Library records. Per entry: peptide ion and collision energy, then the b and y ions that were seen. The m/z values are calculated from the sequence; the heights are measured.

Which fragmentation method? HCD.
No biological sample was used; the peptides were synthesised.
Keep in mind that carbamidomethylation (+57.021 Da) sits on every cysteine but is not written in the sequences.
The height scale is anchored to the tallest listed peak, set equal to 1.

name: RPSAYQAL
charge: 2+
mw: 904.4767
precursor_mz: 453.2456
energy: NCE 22
mass_to_charge: [774.3893, 749.3828, 703.3522, 575.2936, 494.2609, 412.2303, 387.6983, 352.1797, 341.1932, 331.1976, 288.1505, 254.1611, 203.1390, 132.1019]
int: [0.717, 0.004, 1.000, 0.277, 0.010, 0.092, 0.863, 0.737, 0.010, 0.035, 0.040, 0.031, 0.527, 0.441]
ann: ["b7", "y7", "b6", "b5", "y4", "b4", "b7 2+", "b6 2+", "b3", "y3", "b5 2+", "b2", "y2", "y1"]

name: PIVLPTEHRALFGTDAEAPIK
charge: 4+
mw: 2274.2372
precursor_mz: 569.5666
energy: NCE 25
mass_to_charge: [926.9813, 924.4861, 901.4625, 844.4411, 824.4463, 766.9328, 763.4097, 743.3934, 716.4090, 710.3845, 689.0407, 687.8983, 656.0179, 640.3389, 628.3665, 618.3232, 614.3641, 573.6457, 557.3293, 549.9666, 524.7691, 511.6243, 477.9417, 458.9346, 428.2867, 422.7242, 372.2003, 357.2496, 314.6869, 310.2125, 211.1441, 147.1128]
int: [0.206, 0.198, 0.191, 0.189, 0.492, 0.281, 0.201, 0.811, 0.407, 0.269, 0.584, 0.205, 0.198, 0.267, 0.674, 0.717, 0.264, 0.410, 0.555, 1.000, 0.151, 0.355, 0.237, 0.244, 0.488, 0.156, 0.123, 0.571, 0.162, 0.167, 0.485, 0.587]
ann: ["y17 2+", "b17 2+", "y9", "y8", "b15 2+", "b14 2+", "y14 2+", "y7", "b13 2+", "b20 3+", "y19 3+", "b12 2+", "y18 3+", "b18 3+", "y6", "y17 3+", "b11 2+", "b16 3+", "y5", "b15 3+", "y10 2+", "b14 3+", "b13 3+", "b12 3+", "y4", "y8 2+", "y7 2+", "y3", "y6 2+", "b3", "b2", "y1"]

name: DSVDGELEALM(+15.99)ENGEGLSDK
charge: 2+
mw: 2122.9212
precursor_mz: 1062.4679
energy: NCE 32
mass_to_charge: [1521.7101, 1408.6261, 1279.5835, 1208.5464, 1095.4623, 948.4269, 916.3894, 845.3523, 819.3843, 716.3098, 705.3414, 648.3199, 603.2256, 519.2773, 474.1831, 462.2558, 417.1616, 349.1718, 302.1347, 262.1397, 203.0663, 147.1128]
int: [0.272, 0.469, 0.860, 0.563, 0.895, 0.695, 0.208, 0.224, 0.503, 0.285, 0.760, 0.216, 0.508, 1.000, 0.074, 0.227, 0.135, 0.992, 0.199, 0.318, 0.393, 0.257]
ann: ["y14", "y13", "y12", "y11", "y10", "y9", "b9", "b8", "y8", "b7", "y7", "y6", "b6", "y5", "b5", "y4", "b4", "y3", "b3", "y2", "b2", "y1"]

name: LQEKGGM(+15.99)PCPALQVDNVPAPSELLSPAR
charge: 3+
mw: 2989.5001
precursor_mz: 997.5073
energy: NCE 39
mass_to_charge: [1564.8330, 1465.7645, 1350.7375, 1236.6947, 1185.5391, 1137.6262, 1040.5735, 1017.4492, 969.5364, 872.4836, 785.4516, 760.3658, 656.4090, 556.3090, 543.3250, 509.2282, 485.2718, 430.2408, 371.1925, 343.2088, 242.1499, 175.1190]
int: [0.030, 0.073, 0.039, 0.068, 0.029, 1.000, 0.068, 0.038, 0.266, 0.137, 0.072, 0.093, 0.159, 0.033, 0.135, 0.062, 0.065, 0.163, 0.057, 0.170, 0.218, 0.224]
ann: ["y15", "y14", "y13", "y12", "b11", "y11", "y10", "b9", "y9", "y8", "y7", "b7", "y6", "b5", "y5", "b9 2+", "y9 2+", "y4", "b3", "y3", "b2", "y1"]

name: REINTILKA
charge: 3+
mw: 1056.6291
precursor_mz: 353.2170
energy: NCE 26
mass_to_charge: [614.3256, 545.3657, 513.2780, 444.3181, 399.2350, 331.2340, 307.6665, 286.1510, 273.1865, 218.1499]
int: [0.580, 0.099, 0.742, 0.213, 0.645, 1.000, 0.040, 0.559, 0.038, 0.731]
ann: ["b5", "y5", "b4", "y4", "b3", "y3", "b5 2+", "b2", "y5 2+", "y2"]

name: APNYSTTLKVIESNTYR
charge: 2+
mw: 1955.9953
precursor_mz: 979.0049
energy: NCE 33
mass_to_charge: [1788.9126, 1674.8698, 1511.8064, 1424.7744, 1323.7267, 1222.6790, 1109.5950, 981.5000, 943.4863, 894.9600, 882.4316, 837.9385, 769.3475, 640.3049, 533.2354, 439.2299, 338.1823, 283.1401, 175.1190, 169.0972]
int: [0.198, 0.139, 0.503, 0.353, 0.415, 0.432, 1.000, 0.968, 0.183, 0.133, 0.682, 0.223, 0.305, 0.462, 0.125, 0.120, 0.104, 0.341, 0.394, 0.178]
ann: ["y15", "y14", "y13", "y12", "y11", "y10", "y9", "y8", "y16 2+", "y15 2+", "y7", "y14 2+", "y6", "y5", "b5", "y3", "y2", "b3", "y1", "b2"]

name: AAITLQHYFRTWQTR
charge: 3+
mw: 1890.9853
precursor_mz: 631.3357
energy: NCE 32
mass_to_charge: [910.9814, 875.4628, 818.9208, 768.3969, 711.8549, 691.3522, 647.8256, 590.3045, 579.2961, 497.7645, 357.2133, 256.1656, 175.1190, 143.0815]
int: [0.026, 0.266, 1.000, 0.357, 0.355, 0.029, 0.226, 0.018, 0.100, 0.030, 0.035, 0.065, 0.135, 0.063]
ann: ["y14 2+", "y13 2+", "y12 2+", "y11 2+", "y10 2+", "y5", "y9 2+", "y4", "y8 2+", "y7 2+", "b4", "b3", "y1", "b2"]

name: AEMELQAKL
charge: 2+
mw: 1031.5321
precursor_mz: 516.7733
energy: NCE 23
mass_to_charge: [961.5023, 901.4448, 832.4597, 773.3498, 702.3127, 701.4192, 574.2542, 572.3766, 481.2548, 461.1701, 459.2926, 451.2260, 416.7335, 332.1275, 331.2340, 260.1969, 201.0870, 132.1019]
int: [0.029, 0.062, 1.000, 0.147, 0.054, 0.316, 0.078, 0.219, 0.045, 0.100, 0.130, 0.084, 0.317, 0.081, 0.109, 0.109, 0.655, 0.098]
ann: ["y8", "b8", "y7", "b7", "b6", "y6", "b5", "y5", "y8 2+", "b4", "y4", "b8 2+", "y7 2+", "b3", "y3", "y2", "b2", "y1"]

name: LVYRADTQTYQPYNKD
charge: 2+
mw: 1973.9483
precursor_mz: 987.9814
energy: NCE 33
mass_to_charge: [1713.8231, 1599.7802, 1599.7397, 1339.6641, 1257.5746, 1211.6055, 1048.5422, 1028.4684, 947.4945, 927.4207, 921.4626, 819.4359, 718.8621, 718.3882, 670.3357, 636.2988, 606.3064, 603.3613, 539.2460, 532.3242, 524.7747, 474.2509, 376.1827, 262.1397, 213.1598]
int: [0.058, 0.096, 0.096, 1.000, 0.036, 0.305, 0.226, 0.034, 0.170, 0.032, 0.023, 0.061, 0.027, 0.328, 0.024, 0.875, 0.026, 0.036, 0.080, 0.092, 0.070, 0.032, 0.347, 0.291, 0.071]
ann: ["b14", "b13", "y13", "b11", "y10", "b10", "b9", "y8", "b8", "y7", "b15 2+", "b7", "b12 2+", "b6", "b11 2+", "y5", "b10 2+", "b5", "y4", "b4", "b9 2+", "b8 2+", "y3", "y2", "b2"]